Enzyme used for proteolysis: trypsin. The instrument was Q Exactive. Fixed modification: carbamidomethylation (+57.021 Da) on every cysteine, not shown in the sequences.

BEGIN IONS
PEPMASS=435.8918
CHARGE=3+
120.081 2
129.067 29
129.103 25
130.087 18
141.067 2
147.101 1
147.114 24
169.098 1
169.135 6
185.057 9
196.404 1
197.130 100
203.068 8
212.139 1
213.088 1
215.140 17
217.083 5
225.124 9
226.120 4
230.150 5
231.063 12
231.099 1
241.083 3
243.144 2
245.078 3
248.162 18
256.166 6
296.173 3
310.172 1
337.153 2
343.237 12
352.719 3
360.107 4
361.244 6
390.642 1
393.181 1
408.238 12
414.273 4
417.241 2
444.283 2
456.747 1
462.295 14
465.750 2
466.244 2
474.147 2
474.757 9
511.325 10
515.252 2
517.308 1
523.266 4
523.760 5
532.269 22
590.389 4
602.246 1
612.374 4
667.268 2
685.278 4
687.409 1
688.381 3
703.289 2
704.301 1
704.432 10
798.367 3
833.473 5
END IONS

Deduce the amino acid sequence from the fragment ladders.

A neutral mass of 1304.654 Da follows from the precursor at m/z 435.8918 with charge 3+.

Starting from water plus a proton (19.018), the y series reads from the C-terminus:
y1 147.114: +128.096 = K
y2 248.162: +101.048 = T
y3 361.244: +113.082 = L/I
y4 462.295: +101.051 = T
y5 590.389: +128.094 = K
y6 704.432: +114.043 = N
y7 833.473: +129.041 = E
The gap from the last y ion to the whole peptide (MH+) is 472.19, which corresponds to residues left unassigned

Putting the steps together: {472.19}ENKTLTK. This is not a full sequence. Leu and Ile weigh the same, so both are written L.

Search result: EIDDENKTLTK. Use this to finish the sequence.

472.19 Da is EIDD, whose residues add up to 472.181.
Whole peptide: calculated 1304.646 Da, measured 1304.654.

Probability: 0.99
Matched peaks: 129.103 y1-18; 130.087 y1-17; 147.114 y1; 203.068 DD-28 internal; 215.140 a2; 217.083 DE-28 internal; 225.124 b2-18; 230.150 y2-18; 231.063 DD internal; 243.144 NK internal; 245.078 DE internal; 248.162 y2; 343.237 y3-18; 352.719 y6^2; 360.107 DDE internal; 361.244 y3; 408.238 y7-18^2; 417.241 y7^2; 444.283 y4-18; 462.295 y4; 465.750 y8-18^2; 466.244 y8-17^2; 474.147 DDEN internal; 474.757 y8^2; 523.266 y9-18^2; 523.760 y9-17^2; 532.269 y9^2; 590.389 y5; 687.409 y6-17; 704.432 y6; 833.473 y7